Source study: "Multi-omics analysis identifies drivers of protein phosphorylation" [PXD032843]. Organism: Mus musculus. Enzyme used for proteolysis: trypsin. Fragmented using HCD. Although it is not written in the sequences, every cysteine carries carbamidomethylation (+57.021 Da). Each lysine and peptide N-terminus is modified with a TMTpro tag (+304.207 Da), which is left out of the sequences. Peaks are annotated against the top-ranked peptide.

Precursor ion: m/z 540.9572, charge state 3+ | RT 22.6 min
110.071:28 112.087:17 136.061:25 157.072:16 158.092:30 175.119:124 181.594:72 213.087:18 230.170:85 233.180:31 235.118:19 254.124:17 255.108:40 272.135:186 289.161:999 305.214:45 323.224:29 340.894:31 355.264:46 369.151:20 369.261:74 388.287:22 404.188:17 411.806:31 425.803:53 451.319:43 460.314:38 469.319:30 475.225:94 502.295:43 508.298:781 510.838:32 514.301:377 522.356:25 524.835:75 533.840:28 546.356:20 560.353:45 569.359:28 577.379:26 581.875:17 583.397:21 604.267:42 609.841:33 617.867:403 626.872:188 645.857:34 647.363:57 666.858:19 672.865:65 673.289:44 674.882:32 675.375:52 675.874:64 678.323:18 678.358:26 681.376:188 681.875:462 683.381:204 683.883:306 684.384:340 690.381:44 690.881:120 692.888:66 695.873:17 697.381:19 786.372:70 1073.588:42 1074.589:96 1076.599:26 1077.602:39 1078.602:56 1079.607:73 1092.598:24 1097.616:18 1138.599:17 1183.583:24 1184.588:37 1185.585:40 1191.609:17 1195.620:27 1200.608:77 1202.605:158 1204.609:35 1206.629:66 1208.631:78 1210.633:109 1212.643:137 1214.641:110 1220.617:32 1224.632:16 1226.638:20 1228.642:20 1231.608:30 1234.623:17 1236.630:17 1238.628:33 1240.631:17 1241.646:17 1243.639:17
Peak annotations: 112.087 = Imm-R-17, 158.092 = y1-17, 175.119 = y1, 272.135 = y2-17, 289.161 = y2, 305.214 = intact tag, 369.261 = b1(2+), 404.188 = y3, 425.803 = b2(2+), 460.314 = b3-98(2+), 475.225 = y4, 508.298 = p-98(3+), 524.835 = b4-98(2+), 560.353 = b5-98(2+), 604.267 = y5, 617.867 = b6-98(2+), 666.858 = b6(2+), 673.289 = y6-98, 674.882 = b7-98(2+), 786.372 = y7-98
Peptide call: KLS(ph)EADNR
Probability: 99%
Other possibilities: -
Elemental formula: C53[13C]14H116N15[15N]4O24P
Mass error: -1.9 ppm
Matched intensity: 39%
Species: Mus musculus
Neutral mass: 1619.850 Da